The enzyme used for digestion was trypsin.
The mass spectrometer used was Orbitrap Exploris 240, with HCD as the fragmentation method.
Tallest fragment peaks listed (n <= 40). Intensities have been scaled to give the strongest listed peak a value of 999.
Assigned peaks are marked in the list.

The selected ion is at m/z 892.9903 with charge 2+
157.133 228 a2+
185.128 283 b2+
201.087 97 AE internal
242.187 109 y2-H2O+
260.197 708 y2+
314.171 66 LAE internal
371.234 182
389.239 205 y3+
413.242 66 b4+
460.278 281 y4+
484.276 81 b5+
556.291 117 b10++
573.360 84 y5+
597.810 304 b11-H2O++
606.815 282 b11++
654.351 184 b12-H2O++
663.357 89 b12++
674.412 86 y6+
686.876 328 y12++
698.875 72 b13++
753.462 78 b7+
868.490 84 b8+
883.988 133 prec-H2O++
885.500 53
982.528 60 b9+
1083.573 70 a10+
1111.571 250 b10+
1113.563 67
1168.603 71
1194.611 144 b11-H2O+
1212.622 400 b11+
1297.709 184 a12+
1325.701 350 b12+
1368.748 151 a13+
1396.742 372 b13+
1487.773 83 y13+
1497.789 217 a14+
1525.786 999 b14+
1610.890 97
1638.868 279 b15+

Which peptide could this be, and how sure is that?
ALIDALRDNETLAELK (99%)

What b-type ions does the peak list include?
b2, b4, b5, b7, b8, b9, b10, b11, b12, b13, b14 and b15.